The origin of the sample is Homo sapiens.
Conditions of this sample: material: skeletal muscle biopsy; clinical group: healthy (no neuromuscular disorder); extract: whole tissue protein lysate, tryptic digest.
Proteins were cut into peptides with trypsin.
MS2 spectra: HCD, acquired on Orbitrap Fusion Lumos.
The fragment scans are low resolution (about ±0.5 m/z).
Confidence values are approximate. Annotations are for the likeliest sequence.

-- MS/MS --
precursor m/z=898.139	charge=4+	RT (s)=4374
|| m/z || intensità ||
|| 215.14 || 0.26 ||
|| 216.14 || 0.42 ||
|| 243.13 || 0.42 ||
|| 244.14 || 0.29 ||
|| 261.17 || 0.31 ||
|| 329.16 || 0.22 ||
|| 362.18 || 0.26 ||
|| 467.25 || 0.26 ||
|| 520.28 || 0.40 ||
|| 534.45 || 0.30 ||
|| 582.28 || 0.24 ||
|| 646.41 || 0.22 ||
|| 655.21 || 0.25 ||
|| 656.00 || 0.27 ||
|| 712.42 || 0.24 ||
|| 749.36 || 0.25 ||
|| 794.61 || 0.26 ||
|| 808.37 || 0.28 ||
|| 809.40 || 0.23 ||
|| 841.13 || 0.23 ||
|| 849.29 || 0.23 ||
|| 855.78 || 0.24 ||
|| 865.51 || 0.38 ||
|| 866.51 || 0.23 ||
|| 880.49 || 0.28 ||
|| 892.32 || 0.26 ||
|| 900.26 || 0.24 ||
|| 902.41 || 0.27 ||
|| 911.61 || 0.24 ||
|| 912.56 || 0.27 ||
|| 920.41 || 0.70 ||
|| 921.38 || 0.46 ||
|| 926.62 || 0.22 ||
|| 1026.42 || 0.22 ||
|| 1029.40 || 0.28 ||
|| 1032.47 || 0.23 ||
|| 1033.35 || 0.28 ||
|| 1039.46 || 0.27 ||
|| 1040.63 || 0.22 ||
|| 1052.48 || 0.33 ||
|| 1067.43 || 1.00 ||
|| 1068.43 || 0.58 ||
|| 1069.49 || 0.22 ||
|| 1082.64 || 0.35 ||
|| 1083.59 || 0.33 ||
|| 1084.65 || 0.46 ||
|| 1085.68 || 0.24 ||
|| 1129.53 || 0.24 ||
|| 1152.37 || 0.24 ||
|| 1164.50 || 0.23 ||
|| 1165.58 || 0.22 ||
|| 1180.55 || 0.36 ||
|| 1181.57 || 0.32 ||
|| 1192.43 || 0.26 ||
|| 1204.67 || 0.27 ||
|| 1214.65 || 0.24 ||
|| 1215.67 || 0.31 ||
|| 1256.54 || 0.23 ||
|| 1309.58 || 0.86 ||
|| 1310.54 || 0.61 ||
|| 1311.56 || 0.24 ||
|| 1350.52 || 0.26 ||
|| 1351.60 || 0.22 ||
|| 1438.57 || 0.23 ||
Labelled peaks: y2 (261.17), y3 (362.18), y5 (520.28), y7 (1029.40), y8 (1192.43), y10 (1350.52), y18++ (1084.65), b7 (849.29), b9 (1067.43), b9++ (534.45), b10 (1180.55), b11 (1309.58), b11++ (655.21), y2-H2O (243.13), b8-H2O (902.41), a9 (1039.46), b8 or y15++ (920.41), b9 iso1 (1068.43), b10 iso1 (1181.57), b11 iso1 (1310.54), y10 iso1 (1351.60)
Interpretation: FSFHDNTAFLEISQLEGTDSGTYTC[+305.0682]SATNK (possible, 40%) / anything else (possible, 60%)
Observed mass: 3588.527 Da